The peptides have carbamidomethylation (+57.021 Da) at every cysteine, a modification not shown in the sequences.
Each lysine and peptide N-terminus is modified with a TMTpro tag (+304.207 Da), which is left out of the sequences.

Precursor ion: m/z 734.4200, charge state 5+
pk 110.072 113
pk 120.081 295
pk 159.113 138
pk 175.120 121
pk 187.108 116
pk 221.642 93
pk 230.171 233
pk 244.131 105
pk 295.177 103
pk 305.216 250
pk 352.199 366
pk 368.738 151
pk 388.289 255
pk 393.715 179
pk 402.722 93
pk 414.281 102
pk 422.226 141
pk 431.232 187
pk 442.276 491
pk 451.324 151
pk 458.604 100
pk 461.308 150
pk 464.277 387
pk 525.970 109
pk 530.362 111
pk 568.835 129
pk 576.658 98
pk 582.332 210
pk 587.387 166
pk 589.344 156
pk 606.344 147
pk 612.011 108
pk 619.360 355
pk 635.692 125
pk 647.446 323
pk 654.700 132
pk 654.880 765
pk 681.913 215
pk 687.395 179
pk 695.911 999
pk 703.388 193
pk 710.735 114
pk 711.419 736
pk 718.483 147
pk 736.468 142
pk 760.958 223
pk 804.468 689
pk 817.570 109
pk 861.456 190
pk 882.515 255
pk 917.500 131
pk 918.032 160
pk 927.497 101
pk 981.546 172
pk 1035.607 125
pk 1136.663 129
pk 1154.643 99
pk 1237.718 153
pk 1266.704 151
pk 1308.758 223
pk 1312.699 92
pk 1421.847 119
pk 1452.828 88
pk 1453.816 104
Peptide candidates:
1) HFNTGPKPSSTAAGVSVIATTALDKER (99%)
Modified residues: only the fixed ones; Chemical formula: C143[13C]21H270N38[15N]6O49; Monoisotopic mass: 3667.0515 Da; Matched intensity: 79%; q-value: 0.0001; Species: Mus musculus
Fragment ions: 175.120 -> y1 | 736.468 -> y3 | 368.738 -> y3++ | 1035.607 -> y6 | 1136.663 -> y7 | 568.835 -> y7++ | 1237.718 -> y8 | 619.360 -> y8++ | 1308.758 -> y9 | 654.880 -> y9++ | 1421.847 -> y10 | 711.419 -> y10++ | 760.958 -> y11++ | 804.468 -> y12++ | 882.515 -> y14++ | 918.032 -> y15++ | 442.276 -> b1 | 221.642 -> b1++ | 589.344 -> b2 | 295.177 -> b2++ | 703.388 -> b3 | 352.199 -> b3++ | 402.722 -> b4++ | 861.456 -> b5 | 431.232 -> b5++ | 695.911 -> b7++ | 464.277 -> b7+++ | 917.500 -> b12++ | 612.011 -> b12+++ | 635.692 -> b13+++ | 981.546 -> b14++ | 654.700 -> b14+++ | 1266.704 -> b20++ | 393.715 -> b4-H2O++ | 422.226 -> b5-H2O++ | 687.395 -> b7-NH3++ | 414.281 -> a1 | 159.113 -> int. VS-CO | 187.108 -> int. VS | 244.131 -> int. TAA | 530.362 -> int. PK | 587.387 -> int. GPK | 110.072 -> imm. H | 120.081 -> imm. F | 305.216 -> whole tag

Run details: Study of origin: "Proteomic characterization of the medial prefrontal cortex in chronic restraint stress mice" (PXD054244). Derived from Mus musculus. Sample conditions: material: medial prefrontal cortex. The enzyme used for digestion was trypsin. Measurements were performed with Orbitrap Fusion Lumos as the instrument.